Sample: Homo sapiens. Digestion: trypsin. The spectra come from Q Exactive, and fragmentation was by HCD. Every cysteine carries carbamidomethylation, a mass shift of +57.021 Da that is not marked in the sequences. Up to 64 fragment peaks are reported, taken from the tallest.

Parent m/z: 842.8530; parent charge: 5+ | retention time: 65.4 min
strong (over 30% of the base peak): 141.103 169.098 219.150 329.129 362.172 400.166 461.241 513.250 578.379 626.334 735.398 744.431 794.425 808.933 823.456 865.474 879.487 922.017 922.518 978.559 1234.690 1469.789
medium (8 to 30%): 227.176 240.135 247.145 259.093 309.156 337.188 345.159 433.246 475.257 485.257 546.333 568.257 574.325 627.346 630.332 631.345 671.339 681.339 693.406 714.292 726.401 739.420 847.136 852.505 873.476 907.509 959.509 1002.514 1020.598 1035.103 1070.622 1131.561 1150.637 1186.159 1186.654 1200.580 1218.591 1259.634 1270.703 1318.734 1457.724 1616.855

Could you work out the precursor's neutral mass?
Result 4209.229 Da; calc: (m/z − 1.00728) × 5.

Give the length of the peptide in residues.
Residues: 38.

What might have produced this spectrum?
1. FVDVLGLEEESLGSVPAPACALLLLFPLTAQHEN[Deamidated]FRKK [firm]

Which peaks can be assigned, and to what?
y4 = 578.379, y5 = 693.406, y7 = 959.509, y10++ = 630.332, y12 = 1469.789, y12++ = 735.398, y13 = 1616.855, y13++ = 808.933, y14++ = 865.474, y15++ = 922.017, y16++ = 978.559, y17++ = 1035.103, y18++ = 1070.622, y19++ = 1150.637, y20++ = 1186.159, y21++ = 1234.690, y21+++ = 823.456, y22+++ = 847.136, y23++ = 1318.734, y23+++ = 879.487, b2 = 247.145, b3 = 362.172, b4 = 461.241, b5 = 574.325, b6 = 631.345, b7 = 744.431, b8 = 873.476, b9 = 1002.514, b10 = 1131.561, b11 = 1218.591, b11-H2O = 1200.580, b14-H2O = 1457.724, a2 = 219.150, a4 = 433.246, a5 = 546.333, internal PA-CO = 141.103, internal PA = 169.098, internal LL = 227.176, internal APA = 240.135, internal EE = 259.093, internal PAC = 329.129, internal PAPA = 337.188, internal CAL = 345.159, internal APAC = 400.166, internal PACAL = 513.250, internal PAPACA = 568.257, internal PACALL = 626.334, y15++ 13C = 922.518, y20++ 13C = 1186.654

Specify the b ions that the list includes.
b2, b3, b4, b5, b6, b7, b8, b9, b10 and b11.

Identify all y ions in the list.
y4, y5, y7, y10, y12, y13, y14, y15, y16, y17, y18, y19, y20, y21, y22 and y23.